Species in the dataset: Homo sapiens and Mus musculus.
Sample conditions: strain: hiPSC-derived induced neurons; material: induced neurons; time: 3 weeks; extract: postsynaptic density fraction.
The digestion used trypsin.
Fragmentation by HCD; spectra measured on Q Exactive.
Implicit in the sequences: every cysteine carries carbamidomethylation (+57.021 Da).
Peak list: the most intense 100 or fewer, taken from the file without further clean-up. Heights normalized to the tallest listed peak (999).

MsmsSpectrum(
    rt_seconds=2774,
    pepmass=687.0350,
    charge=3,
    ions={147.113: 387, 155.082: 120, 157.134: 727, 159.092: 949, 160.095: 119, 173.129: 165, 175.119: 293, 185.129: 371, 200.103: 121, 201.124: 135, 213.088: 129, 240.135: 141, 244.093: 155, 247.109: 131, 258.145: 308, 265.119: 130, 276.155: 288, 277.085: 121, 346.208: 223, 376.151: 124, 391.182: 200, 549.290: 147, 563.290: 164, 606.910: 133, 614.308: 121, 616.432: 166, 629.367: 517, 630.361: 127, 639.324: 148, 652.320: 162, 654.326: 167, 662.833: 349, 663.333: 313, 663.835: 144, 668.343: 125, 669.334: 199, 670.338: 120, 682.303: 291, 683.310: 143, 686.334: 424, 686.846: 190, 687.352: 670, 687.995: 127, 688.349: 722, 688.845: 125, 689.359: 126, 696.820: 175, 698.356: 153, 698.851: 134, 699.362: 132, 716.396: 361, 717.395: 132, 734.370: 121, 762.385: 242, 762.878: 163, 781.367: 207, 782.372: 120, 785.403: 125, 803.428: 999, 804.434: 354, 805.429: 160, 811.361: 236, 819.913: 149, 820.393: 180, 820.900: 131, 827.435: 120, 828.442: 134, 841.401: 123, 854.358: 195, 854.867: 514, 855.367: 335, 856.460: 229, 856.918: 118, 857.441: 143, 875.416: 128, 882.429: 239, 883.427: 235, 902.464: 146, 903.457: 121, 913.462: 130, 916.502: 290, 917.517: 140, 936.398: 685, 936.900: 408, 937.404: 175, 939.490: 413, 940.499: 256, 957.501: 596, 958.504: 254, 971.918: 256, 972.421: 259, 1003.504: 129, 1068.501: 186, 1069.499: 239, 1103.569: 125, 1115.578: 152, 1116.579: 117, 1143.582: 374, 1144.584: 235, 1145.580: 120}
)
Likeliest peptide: VIRGEETATWISSPSVAQK
How sure: 99%
PTMs: none | Molecular formula: C90H147N25O30 | Calculated monoisotopic mass: 2058.0746 Da | Explained intensity: 33% | Bonds covered: 9 of 18 | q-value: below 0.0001 | Protein: cAMP and cAMP-inhibited cGMP 3',5'-cyclic phosphodiesterase 10A (PDE10A, Q9Y233)
Annotated peaks:
147.113,y1
159.092,imm W
160.095,imm W isotope
258.145,y2-NH3
346.208,y3
563.290,b10-H2O^2+
629.367,y6
716.396,y7
717.395,y7 isotope
785.403,b7
803.428,y8
804.434,y8 isotope
856.460,b8
857.441,b16^2+
916.502,y9
939.490,b9-H2O
940.499,b9-H2O isotope
957.501,b9
958.504,b9 isotope
1115.578,a10
1116.579,a10 isotope
1143.582,b10
1144.584,b10 isotope
1145.580,b10 2nd isotope